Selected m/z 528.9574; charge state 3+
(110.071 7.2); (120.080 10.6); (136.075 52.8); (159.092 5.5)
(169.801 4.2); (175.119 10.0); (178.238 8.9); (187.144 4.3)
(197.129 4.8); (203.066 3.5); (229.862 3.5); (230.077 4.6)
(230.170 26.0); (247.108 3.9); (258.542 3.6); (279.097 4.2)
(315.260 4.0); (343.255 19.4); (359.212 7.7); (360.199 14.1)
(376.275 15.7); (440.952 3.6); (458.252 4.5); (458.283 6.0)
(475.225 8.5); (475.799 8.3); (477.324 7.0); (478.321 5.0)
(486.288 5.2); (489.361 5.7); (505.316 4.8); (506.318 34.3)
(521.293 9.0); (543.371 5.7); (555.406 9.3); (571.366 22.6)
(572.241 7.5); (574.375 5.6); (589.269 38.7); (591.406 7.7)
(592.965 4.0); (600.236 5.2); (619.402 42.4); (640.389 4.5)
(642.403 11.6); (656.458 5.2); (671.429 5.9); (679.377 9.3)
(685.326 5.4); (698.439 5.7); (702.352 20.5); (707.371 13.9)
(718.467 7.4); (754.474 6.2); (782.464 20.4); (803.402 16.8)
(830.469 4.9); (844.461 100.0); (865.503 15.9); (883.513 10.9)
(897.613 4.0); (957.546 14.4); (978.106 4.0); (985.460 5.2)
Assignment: [TMT6plex]-IYLYTLNDNAR, 99%
Formula: C69[13C]4H114N17[15N]O21; Monoisotopic mass: 1583.8510 Da; Bond coverage: 9 of 10; Protein match: Fibronectin (FN1, A0ABI7ZUC0); Protein's organism: Felis catus; Measured neutral mass: 1583.850 Da; Residues whose order the peaks leave open: N9-A10
Explained peaks: y1 = 175.119; y3 = 360.199; y4 = 475.225; y5 = 589.269; y6 = 702.352; y7 = 803.402; b1 = 343.255; b2 = 506.318; b3 = 619.402; b4 = 782.464; b5 = 883.513; y5-NH3 = 572.241; y6-NH3 = 685.326; b5-H2O = 865.503; a1 = 315.260; a2 = 478.321; a3 = 591.406; a4 = 754.474; ND internal = 230.077; imm. Y = 136.075; tag ion = 230.170

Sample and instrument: Organism(s): Felis catus. Experimental condition: material: kidney medulla. The peptides result from digestion with trypsin. Instrument | Orbitrap Fusion Lumos.